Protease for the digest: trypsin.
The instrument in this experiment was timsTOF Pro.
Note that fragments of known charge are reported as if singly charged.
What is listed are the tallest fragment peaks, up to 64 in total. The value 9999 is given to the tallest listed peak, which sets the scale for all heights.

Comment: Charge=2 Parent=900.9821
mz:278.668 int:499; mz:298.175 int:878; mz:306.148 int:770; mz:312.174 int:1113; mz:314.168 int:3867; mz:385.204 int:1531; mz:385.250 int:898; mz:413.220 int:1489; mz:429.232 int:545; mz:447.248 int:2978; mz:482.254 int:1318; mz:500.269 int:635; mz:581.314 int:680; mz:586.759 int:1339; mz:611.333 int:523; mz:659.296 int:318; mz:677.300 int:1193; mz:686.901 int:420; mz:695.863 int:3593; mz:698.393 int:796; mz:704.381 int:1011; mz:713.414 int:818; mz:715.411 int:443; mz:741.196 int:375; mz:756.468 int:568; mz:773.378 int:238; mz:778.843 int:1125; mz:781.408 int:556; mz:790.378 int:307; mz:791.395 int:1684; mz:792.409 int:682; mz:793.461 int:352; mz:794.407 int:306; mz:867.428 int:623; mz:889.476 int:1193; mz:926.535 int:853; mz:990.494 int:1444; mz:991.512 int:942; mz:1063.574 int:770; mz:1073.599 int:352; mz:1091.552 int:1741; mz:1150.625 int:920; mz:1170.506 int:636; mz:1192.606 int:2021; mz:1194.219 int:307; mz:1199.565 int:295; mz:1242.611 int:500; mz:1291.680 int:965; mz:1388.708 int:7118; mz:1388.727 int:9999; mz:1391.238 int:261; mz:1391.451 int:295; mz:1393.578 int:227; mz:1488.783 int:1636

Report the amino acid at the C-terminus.
The residue is lysine (K).

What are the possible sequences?
AEIVPVTTTVLDDKGDK (99%)

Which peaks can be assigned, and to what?
298.175  internal-PVT
314.168  b3
429.232  internal-TVLD
447.248  y4
500.269  internal-PVTTT
659.296  y6-H2O
677.300  y6
773.378  y7-NH3
793.461  b8-H2O
889.476  y8
990.494  y9
1091.552  y10
1192.606  y11
1291.680  y12
1388.727  y13

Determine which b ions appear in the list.
b3.

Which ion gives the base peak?
m/z 1388.727 is labelled y13, which refers to the last 13 residues (PVTTTVLDDKGDK), charge 1+.

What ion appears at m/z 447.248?
m/z 447.248 is identified as y4, representing the last 4 residues (KGDK), charge 1+.

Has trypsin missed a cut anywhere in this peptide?
1 in total, after K14.